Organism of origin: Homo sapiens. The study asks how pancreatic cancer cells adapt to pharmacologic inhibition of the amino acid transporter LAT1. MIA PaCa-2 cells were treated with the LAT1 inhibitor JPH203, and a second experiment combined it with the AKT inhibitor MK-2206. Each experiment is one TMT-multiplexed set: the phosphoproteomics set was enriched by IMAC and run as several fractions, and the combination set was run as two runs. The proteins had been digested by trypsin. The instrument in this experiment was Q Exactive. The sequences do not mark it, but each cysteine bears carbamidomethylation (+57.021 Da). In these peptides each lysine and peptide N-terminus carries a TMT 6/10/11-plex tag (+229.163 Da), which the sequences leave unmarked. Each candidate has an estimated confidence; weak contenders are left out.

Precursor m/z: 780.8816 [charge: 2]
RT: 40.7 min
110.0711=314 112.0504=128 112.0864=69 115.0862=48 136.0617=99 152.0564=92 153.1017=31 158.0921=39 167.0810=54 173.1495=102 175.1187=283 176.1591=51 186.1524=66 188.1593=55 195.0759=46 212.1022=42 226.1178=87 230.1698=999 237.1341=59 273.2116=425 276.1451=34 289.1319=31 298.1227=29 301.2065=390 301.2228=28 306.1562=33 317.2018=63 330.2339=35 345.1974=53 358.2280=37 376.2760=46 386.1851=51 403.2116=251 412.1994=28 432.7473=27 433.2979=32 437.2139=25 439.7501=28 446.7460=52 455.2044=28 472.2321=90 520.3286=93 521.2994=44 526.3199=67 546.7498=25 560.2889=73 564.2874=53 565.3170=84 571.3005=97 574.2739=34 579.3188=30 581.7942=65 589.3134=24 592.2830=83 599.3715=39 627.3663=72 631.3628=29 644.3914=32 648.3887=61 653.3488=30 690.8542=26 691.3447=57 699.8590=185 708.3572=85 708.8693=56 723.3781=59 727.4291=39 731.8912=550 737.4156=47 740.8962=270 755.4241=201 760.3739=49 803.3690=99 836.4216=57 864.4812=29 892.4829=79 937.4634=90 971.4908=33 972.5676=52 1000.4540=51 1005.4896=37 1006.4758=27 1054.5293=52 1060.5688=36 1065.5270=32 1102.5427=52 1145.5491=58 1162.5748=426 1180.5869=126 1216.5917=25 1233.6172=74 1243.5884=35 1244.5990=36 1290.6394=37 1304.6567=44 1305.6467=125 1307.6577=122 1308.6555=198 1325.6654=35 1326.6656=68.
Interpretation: APQTQHVS[Phospho]PMR
Est. probability: 99%
Chemical formula: C60[13C]4H107N19[15N]O21PS
Calculated mass: 1559.7483 Da
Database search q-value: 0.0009
From protein: Elongation factor 1-delta (EEF1D, P29692)
Location: 126-136
Termini: one end was not made by the enzyme
Residues the ladder does not order: P2-Q3, V7-S8
Assignments: 110.0711 imm. H; 112.0864 imm. R-NH3; 158.0921 y1-NH3+; 175.1187 y1+; 226.1178 PQ internal; 230.1698 intact tag; 237.1341 HV internal; 273.2116 a1+; 289.1319 y2-NH3+; 301.2065 b1+; 306.1562 y2+; 386.1851 y3-NH3+; 403.2116 y3+; 446.7460 b6++; 472.2321 y4-H3PO4+; 526.3199 b3+; 571.3005 y5-H3PO4+; 579.3188 b9-H3PO4++; 581.7942 y10-H3PO4++; 592.2830 PQTQH internal; 599.3715 a4+; 627.3663 b4+; 708.3572 y6-H3PO4+; 727.4291 a5+; 731.8912 precursor-H3PO4++; 737.4156 b5-H2O+; 755.4241 b5+; 836.4216 y7-H3PO4+; 892.4829 b6+; 937.4634 y8-H3PO4+; 1060.5688 b8-H3PO4+; 1065.5270 y9-H3PO4+; 1162.5748 y10-H3PO4+